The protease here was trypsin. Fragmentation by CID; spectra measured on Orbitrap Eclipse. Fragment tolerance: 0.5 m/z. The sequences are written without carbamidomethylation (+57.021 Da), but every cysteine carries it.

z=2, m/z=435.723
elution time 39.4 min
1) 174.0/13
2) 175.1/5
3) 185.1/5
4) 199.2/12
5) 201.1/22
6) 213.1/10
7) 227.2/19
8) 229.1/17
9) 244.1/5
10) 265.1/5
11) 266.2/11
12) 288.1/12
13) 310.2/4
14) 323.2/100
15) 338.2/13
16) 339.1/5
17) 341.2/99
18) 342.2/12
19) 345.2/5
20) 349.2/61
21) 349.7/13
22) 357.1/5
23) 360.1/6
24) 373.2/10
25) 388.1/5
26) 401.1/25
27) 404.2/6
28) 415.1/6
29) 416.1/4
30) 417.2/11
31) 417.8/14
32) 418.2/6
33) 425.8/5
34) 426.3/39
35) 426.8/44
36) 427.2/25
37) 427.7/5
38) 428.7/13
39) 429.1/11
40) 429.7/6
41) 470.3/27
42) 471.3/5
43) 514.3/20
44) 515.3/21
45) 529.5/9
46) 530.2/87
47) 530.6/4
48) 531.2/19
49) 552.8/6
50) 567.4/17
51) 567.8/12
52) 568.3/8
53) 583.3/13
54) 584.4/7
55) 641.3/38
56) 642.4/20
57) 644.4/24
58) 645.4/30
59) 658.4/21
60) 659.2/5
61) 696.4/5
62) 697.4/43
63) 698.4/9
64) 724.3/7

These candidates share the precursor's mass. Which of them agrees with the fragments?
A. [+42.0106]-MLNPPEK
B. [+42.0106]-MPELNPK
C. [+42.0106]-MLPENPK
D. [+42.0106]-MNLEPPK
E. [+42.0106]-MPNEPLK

Choice D ([+42.0106]-MNLEPPK). b and y ions matched: 8 for A, 6 for B, 6 for C, 11 for D and 7 for E.

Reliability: firm
Ion assignments:
* 323.2 = y3-H2O+
* 341.2 = y3+
* 530.2 = b4+
* 349.2 = y6++
* 426.8 = precursor-H2O++
* 697.4 = y6+
* 470.3 = y4+
* 401.1 = b3+
* 227.2 = y2-NH3+
* 583.3 = y5+
* 174.0 = b1+
* 288.1 = b2+
* 373.2 = a3+
* 698.4 = y6+ isotope
* 724.3 = b6+
* 471.3 = y4+ isotope
* 244.1 = y2+